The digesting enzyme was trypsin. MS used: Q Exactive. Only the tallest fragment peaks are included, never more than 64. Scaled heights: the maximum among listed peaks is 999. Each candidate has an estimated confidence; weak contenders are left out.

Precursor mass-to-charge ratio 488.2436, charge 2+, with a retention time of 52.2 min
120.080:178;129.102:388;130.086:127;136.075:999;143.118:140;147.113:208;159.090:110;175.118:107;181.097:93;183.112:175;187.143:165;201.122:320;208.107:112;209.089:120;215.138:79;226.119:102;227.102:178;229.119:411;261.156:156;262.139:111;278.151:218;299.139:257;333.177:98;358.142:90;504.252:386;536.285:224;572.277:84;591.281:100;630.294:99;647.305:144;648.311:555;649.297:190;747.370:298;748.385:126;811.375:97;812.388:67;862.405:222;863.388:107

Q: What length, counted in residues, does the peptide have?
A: The peptide is 9 residues long.

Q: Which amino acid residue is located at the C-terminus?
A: K = lysine.

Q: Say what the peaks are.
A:
ion	m/z
y1 +K	147.113
y2 +M	278.151
y4 +PE	504.252
y5 +S	591.281
y6 +G	648.311
y7 +V	747.370
y8 +D	862.405
b2 +LD	229.119
y1-H2O	129.102
y1-NH3	130.086
y6-H2O	630.294
b8-H2O	811.375
a2	201.122
int(PEM)	358.142

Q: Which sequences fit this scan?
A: LDVGSPEMK (confident, 99%)

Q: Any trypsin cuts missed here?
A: Zero.